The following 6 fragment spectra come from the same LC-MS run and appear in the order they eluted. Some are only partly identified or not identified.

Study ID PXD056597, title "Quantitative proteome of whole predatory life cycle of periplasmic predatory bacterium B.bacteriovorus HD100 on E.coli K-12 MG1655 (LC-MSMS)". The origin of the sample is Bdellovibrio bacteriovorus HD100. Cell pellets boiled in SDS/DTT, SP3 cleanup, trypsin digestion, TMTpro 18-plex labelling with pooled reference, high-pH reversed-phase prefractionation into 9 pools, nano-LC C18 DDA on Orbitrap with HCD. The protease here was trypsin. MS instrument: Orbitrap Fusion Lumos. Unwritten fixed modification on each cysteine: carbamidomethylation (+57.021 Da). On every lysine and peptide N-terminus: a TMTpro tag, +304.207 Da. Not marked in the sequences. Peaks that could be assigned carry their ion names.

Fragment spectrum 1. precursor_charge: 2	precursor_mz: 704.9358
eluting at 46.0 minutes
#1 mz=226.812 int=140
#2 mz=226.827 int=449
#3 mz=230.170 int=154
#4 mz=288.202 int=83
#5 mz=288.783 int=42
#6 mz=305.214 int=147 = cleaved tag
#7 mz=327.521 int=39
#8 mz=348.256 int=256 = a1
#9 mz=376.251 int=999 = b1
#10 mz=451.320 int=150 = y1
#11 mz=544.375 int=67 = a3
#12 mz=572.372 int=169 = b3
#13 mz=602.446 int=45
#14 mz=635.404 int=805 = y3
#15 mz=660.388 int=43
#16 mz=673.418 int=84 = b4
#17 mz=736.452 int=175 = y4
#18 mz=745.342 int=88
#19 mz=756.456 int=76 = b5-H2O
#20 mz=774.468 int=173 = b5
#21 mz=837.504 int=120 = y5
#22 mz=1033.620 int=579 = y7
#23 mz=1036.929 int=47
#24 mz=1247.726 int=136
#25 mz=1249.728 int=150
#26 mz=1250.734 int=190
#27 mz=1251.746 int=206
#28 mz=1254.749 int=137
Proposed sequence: APVTTPSK
Est. probability: 99%
Calculated monoisotopic mass: 1407.8583 Da | Error: -0.9 ppm | Matched intensity: 66% | Neutral mass: 1407.857 Da | Order not fixed by the main ion series: P2-V3, P6-S7

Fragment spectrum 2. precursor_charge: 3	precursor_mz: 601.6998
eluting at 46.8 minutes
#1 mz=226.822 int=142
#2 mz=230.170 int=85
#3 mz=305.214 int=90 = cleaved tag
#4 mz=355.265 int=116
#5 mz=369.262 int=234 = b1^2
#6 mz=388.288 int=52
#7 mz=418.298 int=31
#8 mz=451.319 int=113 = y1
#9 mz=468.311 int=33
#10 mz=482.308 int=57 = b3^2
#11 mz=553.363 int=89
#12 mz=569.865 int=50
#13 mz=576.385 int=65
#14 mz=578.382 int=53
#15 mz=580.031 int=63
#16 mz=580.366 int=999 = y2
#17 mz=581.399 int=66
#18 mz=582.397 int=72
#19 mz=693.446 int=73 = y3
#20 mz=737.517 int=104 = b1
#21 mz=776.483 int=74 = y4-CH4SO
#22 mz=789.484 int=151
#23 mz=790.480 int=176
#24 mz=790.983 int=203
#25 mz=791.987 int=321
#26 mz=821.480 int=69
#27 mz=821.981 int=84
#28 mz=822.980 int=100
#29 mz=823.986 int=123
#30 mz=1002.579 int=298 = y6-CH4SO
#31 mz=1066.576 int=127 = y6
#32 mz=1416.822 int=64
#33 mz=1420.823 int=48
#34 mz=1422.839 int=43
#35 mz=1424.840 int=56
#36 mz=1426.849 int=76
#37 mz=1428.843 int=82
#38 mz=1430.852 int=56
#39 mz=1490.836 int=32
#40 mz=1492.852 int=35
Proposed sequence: KPEM[+15.9949]IEK
Est. probability: 99%
Calculated monoisotopic mass: 1802.0793 Da | Error: -1.0 ppm | Matched intensity: 45% | Neutral mass: 1802.078 Da | Order not fixed by the main ion series: P2-E3

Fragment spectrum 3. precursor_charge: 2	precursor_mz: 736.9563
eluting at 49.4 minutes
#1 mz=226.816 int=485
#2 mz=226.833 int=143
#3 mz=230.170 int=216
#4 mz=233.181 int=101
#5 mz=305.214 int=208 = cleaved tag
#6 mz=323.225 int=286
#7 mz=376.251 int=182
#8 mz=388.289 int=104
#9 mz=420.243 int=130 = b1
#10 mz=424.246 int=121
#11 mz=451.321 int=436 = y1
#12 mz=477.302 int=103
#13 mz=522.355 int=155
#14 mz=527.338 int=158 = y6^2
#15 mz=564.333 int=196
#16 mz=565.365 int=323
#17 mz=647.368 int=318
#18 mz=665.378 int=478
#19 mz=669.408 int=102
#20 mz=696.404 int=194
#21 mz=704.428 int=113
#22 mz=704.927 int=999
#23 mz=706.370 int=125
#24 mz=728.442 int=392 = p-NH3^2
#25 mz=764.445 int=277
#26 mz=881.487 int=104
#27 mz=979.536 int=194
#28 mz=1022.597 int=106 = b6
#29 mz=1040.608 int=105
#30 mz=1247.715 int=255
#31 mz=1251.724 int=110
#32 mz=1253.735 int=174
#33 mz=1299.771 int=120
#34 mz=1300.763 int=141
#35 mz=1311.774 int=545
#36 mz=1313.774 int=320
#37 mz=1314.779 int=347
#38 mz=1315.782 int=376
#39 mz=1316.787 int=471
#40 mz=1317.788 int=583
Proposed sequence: DRYAIVK
Est. probability: 80%
Also possible: another sequence or form (20%)
Neutral mass: 1471.898 Da

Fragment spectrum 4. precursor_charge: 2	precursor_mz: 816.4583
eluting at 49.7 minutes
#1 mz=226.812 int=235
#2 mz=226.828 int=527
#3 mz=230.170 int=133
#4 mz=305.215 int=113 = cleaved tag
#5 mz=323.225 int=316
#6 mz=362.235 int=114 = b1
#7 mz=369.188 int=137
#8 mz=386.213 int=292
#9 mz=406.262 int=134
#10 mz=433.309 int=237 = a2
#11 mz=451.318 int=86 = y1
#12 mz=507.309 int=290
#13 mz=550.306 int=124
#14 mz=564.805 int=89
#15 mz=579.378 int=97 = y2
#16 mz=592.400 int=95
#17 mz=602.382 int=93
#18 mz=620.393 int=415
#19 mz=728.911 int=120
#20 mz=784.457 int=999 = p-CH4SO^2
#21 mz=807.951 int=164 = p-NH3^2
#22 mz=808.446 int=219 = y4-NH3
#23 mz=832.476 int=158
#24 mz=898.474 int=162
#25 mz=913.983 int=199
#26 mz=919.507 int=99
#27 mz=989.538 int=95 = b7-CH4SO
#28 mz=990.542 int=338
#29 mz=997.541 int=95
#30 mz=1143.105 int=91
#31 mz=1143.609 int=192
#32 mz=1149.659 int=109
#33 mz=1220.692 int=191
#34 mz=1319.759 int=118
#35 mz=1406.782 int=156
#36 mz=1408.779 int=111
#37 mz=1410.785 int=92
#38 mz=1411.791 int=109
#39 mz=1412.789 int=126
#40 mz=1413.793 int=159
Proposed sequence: GVMTNM[+15.9949]VQK
Est. probability: 60%
Also possible: GVM[+15.9949]TNMVQK (30%)
These differ only in where the modification sits.
Neutral mass: 1630.902 Da

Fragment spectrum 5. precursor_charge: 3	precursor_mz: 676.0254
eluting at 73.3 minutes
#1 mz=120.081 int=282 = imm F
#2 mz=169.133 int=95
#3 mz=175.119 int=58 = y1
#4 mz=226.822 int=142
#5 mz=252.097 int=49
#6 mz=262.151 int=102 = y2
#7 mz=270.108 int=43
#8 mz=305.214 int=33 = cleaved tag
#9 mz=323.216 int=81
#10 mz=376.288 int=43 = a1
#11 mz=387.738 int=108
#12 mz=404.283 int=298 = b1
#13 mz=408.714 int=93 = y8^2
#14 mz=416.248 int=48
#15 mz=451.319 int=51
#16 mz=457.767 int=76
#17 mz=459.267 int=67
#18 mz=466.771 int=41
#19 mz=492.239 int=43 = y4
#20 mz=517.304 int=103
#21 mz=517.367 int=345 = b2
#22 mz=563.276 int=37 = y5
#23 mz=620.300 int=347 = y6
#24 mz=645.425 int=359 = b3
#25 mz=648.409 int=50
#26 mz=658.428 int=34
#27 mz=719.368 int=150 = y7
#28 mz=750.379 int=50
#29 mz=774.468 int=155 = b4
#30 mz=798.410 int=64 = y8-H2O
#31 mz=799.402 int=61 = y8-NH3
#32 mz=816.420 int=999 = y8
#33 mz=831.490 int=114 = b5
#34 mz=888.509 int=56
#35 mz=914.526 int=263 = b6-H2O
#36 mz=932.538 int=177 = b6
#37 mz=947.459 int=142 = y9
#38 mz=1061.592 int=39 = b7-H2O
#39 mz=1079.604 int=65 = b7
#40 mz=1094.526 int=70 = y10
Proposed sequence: VLQEGTFMPVGATESR
Est. probability: 99%
Calculated monoisotopic mass: 2025.0526 Da | Error: +0.9 ppm | Matched intensity: 80% | Neutral mass: 2025.054 Da | Order not fixed by the main ion series: T13-E14

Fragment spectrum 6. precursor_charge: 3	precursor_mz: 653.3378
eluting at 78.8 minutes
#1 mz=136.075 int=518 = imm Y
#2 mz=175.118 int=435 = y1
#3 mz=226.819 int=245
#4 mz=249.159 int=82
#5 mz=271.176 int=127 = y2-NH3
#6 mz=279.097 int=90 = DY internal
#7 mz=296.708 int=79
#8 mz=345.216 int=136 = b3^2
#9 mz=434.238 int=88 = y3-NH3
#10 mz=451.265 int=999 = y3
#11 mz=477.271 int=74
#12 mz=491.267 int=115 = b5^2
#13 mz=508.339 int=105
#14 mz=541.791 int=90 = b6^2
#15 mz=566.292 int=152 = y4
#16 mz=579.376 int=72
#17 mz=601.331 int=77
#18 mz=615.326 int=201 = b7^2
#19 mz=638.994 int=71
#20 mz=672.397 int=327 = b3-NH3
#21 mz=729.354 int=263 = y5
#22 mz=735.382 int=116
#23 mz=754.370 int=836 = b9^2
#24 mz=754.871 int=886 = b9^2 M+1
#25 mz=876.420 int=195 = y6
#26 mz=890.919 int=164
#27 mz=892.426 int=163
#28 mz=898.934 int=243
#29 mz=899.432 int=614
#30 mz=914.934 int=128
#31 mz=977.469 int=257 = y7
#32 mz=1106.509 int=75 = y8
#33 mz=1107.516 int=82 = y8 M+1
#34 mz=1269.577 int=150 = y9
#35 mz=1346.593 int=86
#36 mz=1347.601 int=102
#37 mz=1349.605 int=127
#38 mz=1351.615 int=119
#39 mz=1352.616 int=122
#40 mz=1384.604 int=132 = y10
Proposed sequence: LRDYETFYDYLR
Est. probability: 99%
Calculated monoisotopic mass: 1956.9906 Da | Error: +0.5 ppm | Matched intensity: 69% | Neutral mass: 1956.992 Da | Order not fixed by the main ion series: L1-R2, Y10-L11